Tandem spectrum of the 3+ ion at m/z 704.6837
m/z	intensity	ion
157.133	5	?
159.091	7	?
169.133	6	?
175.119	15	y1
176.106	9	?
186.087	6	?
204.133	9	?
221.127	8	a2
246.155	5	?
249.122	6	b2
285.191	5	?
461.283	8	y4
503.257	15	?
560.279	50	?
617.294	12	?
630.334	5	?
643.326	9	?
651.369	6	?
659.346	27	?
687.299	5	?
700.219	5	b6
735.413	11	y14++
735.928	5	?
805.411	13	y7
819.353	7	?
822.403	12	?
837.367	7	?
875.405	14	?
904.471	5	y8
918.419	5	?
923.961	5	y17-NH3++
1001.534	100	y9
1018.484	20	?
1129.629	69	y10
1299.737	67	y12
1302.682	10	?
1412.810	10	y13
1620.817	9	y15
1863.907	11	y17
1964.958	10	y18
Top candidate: FTENC(triox)GIGIKPVSQEGTKR, 0.85; else none of these, 0.15
Modifications: trioxidation on C5
Formula: C88H146N26O32S
Calculated mass: 2111.0317 Da
Precursor mass error: -1.2 ppm
Cleavages seen: 12 of 18
Source protein: Isocitrate dehydrogenase [NADP] (icd, Q02NB5)
Taxon: Pseudomonas aeruginosa

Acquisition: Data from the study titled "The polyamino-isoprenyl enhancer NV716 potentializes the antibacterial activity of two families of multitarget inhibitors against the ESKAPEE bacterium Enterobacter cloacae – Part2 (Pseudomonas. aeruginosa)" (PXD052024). Sample: Pseudomonas aeruginosa BWHPSA046. The sample: strain: PAO1; material: total cell lysate; extract: streptavidin enrichment of desthiobiotin-clicked proteins. The digest was prepared with trypsin. Acquisition was done on Q Exactive Plus. Note that fragments of known charge are reported as if singly charged.